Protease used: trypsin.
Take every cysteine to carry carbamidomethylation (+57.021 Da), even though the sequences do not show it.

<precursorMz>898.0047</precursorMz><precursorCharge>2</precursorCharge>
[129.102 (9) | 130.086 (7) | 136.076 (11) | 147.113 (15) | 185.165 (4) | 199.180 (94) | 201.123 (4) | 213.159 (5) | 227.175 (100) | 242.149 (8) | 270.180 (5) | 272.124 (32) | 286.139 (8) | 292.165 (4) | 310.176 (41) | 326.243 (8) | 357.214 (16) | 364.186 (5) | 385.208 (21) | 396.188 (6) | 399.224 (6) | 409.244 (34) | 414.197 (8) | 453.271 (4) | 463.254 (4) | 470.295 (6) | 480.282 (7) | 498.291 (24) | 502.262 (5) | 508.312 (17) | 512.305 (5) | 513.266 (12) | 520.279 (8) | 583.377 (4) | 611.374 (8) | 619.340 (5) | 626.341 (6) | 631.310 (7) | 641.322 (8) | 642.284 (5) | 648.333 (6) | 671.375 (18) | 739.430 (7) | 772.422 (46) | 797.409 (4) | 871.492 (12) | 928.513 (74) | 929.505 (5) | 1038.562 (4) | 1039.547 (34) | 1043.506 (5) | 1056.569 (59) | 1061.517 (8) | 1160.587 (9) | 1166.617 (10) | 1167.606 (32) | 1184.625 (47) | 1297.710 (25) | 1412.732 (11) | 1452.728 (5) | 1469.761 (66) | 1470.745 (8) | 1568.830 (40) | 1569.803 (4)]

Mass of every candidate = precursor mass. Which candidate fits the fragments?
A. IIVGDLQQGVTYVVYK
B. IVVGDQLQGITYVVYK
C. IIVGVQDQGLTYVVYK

A. The b and y ions that match come to 19 for A, 7 for B and 11 for C.

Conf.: almost certain
Marked peaks:
129.10: y1-H2O
130.09: y1-NH3
136.08: Imm-Y
147.11: y1
185.17: internal-IV-CO
199.18: a2
201.12: internal-VT
213.16: internal-IV
227.18: b2
242.15: internal-LQ
270.18: internal-IVG
272.12: internal-VGD
286.14: internal-GDL
292.17: y2-H2O
310.18: y2
326.24: b3
364.19: internal-VTY
385.21: internal-IVGD
409.24: y3
414.20: internal-GDLQ
463.25: internal-VTYV
470.30: a5
480.28: b5-H2O
498.29: b5
508.31: y4
520.28: y9-NH3++
583.38: a6
611.37: b6
671.38: y5
739.43: b7
772.42: y6
871.49: y7
928.51: y8
1038.56: y9-H2O
1039.55: y9-NH3
1056.57: y9
1166.62: y10-H2O
1167.61: y10-NH3
1184.63: y10
1297.71: y11
1412.73: y12
1452.73: y13-NH3
1469.76: y13
1568.83: y14